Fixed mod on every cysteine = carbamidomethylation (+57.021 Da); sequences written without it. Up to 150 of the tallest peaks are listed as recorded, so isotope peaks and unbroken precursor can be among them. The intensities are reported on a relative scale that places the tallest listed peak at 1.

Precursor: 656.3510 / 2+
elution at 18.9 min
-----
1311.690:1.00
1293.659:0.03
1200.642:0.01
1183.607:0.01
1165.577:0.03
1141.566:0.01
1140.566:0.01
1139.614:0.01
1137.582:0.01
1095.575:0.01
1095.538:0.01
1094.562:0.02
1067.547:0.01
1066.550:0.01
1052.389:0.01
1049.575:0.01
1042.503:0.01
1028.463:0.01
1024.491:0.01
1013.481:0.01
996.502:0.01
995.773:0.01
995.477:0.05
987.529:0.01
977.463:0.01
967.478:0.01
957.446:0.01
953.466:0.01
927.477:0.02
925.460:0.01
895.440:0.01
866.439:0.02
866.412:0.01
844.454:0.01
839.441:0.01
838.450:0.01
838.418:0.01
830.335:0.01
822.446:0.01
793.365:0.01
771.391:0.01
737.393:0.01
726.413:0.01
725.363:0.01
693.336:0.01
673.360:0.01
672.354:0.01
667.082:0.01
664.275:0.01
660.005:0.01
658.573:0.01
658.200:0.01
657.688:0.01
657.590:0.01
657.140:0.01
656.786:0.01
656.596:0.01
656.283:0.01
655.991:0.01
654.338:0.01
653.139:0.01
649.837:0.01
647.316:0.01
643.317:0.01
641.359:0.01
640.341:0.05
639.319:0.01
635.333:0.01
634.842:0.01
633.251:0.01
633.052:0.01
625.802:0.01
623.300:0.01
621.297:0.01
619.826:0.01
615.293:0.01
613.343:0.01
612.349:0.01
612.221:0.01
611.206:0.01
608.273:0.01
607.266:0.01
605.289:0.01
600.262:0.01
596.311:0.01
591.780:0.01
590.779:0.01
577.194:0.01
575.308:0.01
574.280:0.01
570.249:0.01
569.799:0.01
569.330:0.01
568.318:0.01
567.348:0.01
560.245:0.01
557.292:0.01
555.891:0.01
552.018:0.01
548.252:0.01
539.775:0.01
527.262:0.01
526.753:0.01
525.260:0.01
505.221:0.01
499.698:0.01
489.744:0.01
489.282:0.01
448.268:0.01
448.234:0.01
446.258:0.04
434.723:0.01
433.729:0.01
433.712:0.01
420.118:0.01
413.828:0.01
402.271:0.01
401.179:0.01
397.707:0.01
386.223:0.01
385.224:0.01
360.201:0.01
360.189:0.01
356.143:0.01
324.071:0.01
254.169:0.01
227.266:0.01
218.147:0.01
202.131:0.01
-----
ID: LRDGPTPEEVAK, almost certain
Mods: none
Calculated monoisotopic mass: 1310.6830 Da
Mass error: +3.4 ppm
Cleavages seen: 8 of 11
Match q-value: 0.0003
Source protein: M16 family peptidase (CCNA_02661, A0A0H3CB39)
Location: 389-400
Species: Caulobacter vibrioides
Neutral mass: 1310.687 Da
Cleavage: one end was not made by the enzyme
Residues whose order the peaks leave open: L1-R2, G4-T6
Annotated peaks: prec at 1311.690 | b6 at 640.341 | b9 at 995.477 | y4 at 446.258 | b11 at 1165.577 | b10 at 1094.562 | y9 at 927.477 | b8 at 866.439 | b11-18^2 at 574.280 | a11 at 1137.582 | b3 at 385.224 | y2 at 218.147 | y6 at 672.354 | a10 at 1066.550 | b8^2 at 433.729 | b7-18^2 at 360.189 | y5-18 at 557.292 | y10 at 1042.503 | b7 at 737.393 | a6 at 612.349 | y10-18 at 1024.491 | b9-18 at 977.463 | y5 at 575.308 | a9 at 967.478 | y6-18 at 654.338

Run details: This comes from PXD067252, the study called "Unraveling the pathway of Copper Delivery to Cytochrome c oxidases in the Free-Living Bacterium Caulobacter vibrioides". Organism of origin: Caulobacter vibrioides NA1000. Sample conditions: strain: NA1000; material: whole cells. Enzyme: trypsin. The spectra were recorded on timsTOF Pro.